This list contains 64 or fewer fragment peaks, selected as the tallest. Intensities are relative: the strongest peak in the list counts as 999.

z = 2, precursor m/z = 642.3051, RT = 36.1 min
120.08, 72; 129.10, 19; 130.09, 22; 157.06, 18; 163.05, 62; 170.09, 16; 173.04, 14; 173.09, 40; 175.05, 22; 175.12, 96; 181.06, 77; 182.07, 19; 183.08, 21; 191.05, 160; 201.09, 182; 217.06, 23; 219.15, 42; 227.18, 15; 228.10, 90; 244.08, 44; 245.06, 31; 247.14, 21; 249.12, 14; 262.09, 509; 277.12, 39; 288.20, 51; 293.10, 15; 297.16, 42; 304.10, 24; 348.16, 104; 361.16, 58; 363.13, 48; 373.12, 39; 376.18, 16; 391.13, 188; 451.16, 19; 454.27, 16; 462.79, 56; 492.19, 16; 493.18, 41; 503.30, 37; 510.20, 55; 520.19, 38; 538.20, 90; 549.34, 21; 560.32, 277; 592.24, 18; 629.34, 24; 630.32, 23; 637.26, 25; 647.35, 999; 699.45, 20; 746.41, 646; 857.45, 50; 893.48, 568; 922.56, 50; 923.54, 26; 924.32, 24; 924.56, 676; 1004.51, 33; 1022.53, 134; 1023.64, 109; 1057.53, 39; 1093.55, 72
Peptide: SCAEFVSGSQLR
How sure: 99%
Modified residues: none
Calculated monoisotopic mass: 1282.5976 Da
Backbone bonds with an ion: 9 of 11
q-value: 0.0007
Protein match: ATP synthase peripheral stalk subunit d, mitochondrial (Atp5pd, Q9DCX2)
Position in protein: 100-111
Taxon: Mus musculus
Residues whose order the peaks leave open: S1-C2, S9-Q10
Peak labels: [(120.08, "imm. F"), (163.05, "a_2+"), (173.04, "b_2-H2O+"), (173.09, "int(AE-CO)"), (175.05, "int(CA)"), (175.12, "y_1+"), (183.08, "int(AE-H2O)"), (191.05, "b_2+"), (201.09, "int(AE)"), (219.15, "int(FV-CO)"), (244.08, "b_3-H2O+"), (247.14, "int(FV)"), (249.12, "int(EF-CO)"), (262.09, "b_3+"), (277.12, "int(EF)"), (288.20, "y_2+"), (304.10, "int(CAE)"), (348.16, "int(AEF)"), (363.13, "a_4+"), (373.12, "b_4-H2O+"), (376.18, "int(EFV)"), (391.13, "b_4+"), (451.16, "int(CAEF)"), (503.30, "y_4+"), (510.20, "a_5+"), (520.19, "b_5-H2O+"), (538.20, "b_5+"), (560.32, "y_5+"), (629.34, "y_6-H2O+"), (630.32, "y_6-NH3+"), (637.26, "b_6+"), (647.35, "y_6+"), (746.41, "y_7+"), (893.48, "y_8+"), (1004.51, "y_9-H2O+"), (1022.53, "y_9+"), (1093.55, "y_10+")]

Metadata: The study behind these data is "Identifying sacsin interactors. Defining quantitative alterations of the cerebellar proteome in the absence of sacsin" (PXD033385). The study covers Homo sapiens and Mus musculus. Experimental condition: strain: C57BL/6; material: cerebellum; genotype: wild type; extract: whole tissue lysate (8 M urea); method: Orbitrap Exploris 480. The protein sample was treated with trypsin for digestion. MS/MS fragmentation: HCD.